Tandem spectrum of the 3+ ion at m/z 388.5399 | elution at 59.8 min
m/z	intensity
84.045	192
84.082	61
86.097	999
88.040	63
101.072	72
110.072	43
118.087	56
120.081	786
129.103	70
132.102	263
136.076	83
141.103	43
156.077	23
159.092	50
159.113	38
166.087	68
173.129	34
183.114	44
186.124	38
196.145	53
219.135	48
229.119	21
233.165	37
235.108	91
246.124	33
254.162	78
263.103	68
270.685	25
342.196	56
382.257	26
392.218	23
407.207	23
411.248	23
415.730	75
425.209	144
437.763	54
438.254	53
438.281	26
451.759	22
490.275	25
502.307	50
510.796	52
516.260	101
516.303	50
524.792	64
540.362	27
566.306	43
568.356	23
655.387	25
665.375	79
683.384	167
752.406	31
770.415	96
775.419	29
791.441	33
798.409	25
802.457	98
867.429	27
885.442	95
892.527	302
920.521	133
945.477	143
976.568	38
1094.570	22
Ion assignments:
84.082  K-NH3 immonium
86.097  L/I immonium
88.040  D immonium
120.081  F immonium
132.102  y_1
219.135  y_2
235.108  DF-CO internal
254.162  b_2
263.103  DF internal
342.196  b_6++
382.257  b_3
415.730  b_7++
540.362  a_5
568.356  b_5
655.387  a_6
665.375  b_6-H2O
683.384  b_6
945.477  b_8
Candidate: RPKSVDFDSL (99%)
Modified residues: none | Error: -0.3 ppm | Cleavages seen: 7 of 9 | Source protein: CD2-associated protein (CD2AP, Q9Y5K6) | Position in protein: 455-464 | Measured neutral mass: 1162.598 Da

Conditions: Sample: Homo sapiens. The workflow contained no protease digestion step. The peptides were measured on Q Exactive HF.